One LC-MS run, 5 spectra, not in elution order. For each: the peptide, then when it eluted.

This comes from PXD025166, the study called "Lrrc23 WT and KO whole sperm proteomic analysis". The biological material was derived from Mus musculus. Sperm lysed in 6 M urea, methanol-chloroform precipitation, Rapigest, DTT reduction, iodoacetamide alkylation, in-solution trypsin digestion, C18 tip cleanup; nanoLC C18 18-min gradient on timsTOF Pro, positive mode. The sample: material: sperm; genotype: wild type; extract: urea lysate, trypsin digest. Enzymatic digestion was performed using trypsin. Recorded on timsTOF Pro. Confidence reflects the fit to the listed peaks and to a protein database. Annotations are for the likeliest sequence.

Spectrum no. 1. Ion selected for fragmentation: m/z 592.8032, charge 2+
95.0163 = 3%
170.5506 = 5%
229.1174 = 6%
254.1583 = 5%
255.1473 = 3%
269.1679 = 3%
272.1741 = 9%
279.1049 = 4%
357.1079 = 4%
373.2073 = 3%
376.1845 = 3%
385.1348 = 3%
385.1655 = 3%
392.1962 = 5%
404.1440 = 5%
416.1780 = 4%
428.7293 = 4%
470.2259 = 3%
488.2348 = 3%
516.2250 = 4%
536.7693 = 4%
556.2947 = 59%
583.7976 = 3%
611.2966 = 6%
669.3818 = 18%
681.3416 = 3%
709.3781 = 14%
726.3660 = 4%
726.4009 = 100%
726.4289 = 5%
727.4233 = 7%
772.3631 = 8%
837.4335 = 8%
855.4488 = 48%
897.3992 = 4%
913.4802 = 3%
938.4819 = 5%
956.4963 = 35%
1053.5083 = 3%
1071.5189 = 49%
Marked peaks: {"272.1741": "y2", "556.2947": "y4", "669.3818": "y5", "726.4009": "y6", "855.4488": "y7", "956.4963": "y8", "1071.5189": "y9", "229.1174": "b2", "516.2250": "b5", "254.1583": "y2-H2O", "255.1473": "y2-NH3", "709.3781": "y6-NH3", "837.4335": "y7-H2O", "938.4819": "y8-H2O", "1053.5083": "y9-H2O", "611.2966": "b6-H2O", "488.2348": "a5", "583.7976": "precursor-H2O^2"}
Proposed peptides:
- IDTEGIFHPR: confident
Recorded at 11.7 min

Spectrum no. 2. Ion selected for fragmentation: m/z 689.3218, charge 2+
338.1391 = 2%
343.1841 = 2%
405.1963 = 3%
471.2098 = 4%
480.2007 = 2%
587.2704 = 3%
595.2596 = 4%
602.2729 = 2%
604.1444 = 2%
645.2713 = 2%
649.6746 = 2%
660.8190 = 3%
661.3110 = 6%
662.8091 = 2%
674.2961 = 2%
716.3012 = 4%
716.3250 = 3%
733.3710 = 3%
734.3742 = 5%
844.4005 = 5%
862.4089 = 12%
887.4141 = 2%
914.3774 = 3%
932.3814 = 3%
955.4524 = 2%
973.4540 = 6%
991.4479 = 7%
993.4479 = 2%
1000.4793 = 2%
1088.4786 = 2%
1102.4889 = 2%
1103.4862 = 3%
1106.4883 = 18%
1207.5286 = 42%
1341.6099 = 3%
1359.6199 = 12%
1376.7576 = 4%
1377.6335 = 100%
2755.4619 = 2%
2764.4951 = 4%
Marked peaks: {"405.1963": "y3", "733.3710": "y6", "862.4089": "y7", "991.4479": "y8", "1106.4883": "y9", "1207.5286": "y10", "660.8190": "y11^2", "645.2713": "b6", "844.4005": "b8", "973.4540": "b9", "1102.4889": "b10", "587.2704": "y5-H2O", "1088.4786": "y9-H2O", "595.2596": "y10-H2O^2", "1377.6335": "precursor"}
Proposed peptides:
- GLTDEEKAEEEK: confident
Recorded at 4.9 min

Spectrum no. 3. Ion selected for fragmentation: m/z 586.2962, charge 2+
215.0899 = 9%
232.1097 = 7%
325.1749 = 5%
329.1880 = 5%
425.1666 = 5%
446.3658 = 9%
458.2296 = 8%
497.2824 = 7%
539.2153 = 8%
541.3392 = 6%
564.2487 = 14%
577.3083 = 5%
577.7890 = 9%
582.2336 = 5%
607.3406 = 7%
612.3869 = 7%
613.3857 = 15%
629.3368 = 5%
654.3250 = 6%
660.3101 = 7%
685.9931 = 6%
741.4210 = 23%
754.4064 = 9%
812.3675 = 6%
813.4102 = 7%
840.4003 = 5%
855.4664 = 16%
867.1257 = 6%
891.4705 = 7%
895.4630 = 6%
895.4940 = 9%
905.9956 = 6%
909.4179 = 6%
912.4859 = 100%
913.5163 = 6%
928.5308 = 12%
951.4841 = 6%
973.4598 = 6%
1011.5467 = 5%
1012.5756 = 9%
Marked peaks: {"329.1880": "y3", "541.3392": "y5", "612.3869": "y6", "741.4210": "y7", "855.4664": "y8", "912.4859": "y9", "1011.5467": "y10", "895.4630": "y9-NH3", "497.2824": "y10-H2O^2", "232.1097": "a2", "577.7890": "precursor-NH3^2"}
Proposed peptides:
- C(+57.02)VGNEALVGPR: confident
Recorded at 6.0 min

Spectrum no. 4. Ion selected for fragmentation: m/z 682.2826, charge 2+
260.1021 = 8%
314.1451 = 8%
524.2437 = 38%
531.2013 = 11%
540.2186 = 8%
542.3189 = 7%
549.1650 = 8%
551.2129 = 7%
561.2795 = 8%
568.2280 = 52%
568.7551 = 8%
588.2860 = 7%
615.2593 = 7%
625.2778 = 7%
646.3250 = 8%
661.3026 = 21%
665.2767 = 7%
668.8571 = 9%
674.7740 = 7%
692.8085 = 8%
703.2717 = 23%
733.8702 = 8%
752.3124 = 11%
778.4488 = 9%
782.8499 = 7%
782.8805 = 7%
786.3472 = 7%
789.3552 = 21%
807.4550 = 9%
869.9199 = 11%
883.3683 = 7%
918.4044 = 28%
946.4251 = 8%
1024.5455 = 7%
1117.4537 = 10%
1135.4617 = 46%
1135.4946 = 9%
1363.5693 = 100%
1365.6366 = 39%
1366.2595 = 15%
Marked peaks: {"524.2437": "y4", "661.3026": "y5", "789.3552": "y6", "918.4044": "y7", "1135.4617": "y9", "568.2280": "y9^2", "703.2717": "b6", "531.2013": "y8-NH3^2", "1117.4537": "y9-H2O", "1363.5693": "precursor"}
Proposed peptides:
- DIGC(+57.02)EQHGEYR: confident
Recorded at 9.1 min

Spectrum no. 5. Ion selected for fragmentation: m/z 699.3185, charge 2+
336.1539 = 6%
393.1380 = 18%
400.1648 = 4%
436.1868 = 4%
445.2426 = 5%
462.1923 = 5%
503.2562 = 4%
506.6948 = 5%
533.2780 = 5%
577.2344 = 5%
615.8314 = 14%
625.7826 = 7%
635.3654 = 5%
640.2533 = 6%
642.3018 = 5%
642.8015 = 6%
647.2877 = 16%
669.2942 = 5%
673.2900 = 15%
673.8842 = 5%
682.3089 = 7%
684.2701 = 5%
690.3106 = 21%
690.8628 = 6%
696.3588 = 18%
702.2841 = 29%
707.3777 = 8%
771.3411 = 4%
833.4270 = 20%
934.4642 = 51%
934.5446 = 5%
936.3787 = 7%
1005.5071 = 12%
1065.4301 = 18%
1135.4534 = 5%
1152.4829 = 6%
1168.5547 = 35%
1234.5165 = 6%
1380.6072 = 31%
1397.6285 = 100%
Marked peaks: {"696.3588": "y6", "833.4270": "y7", "934.4642": "y8", "1005.5071": "y9", "503.2562": "y9^2", "1168.5547": "y10", "393.1380": "b3", "702.2841": "b6", "936.3787": "b8", "1065.4301": "b9", "684.2701": "b6-H2O", "1135.4534": "b10-NH3", "1234.5165": "b11-NH3", "690.3106": "precursor-H2O^2", "1397.6285": "precursor", "336.1539": "YAT internal"}
Proposed peptides:
- DNYATHYAESVK: confident
Recorded at 5.2 min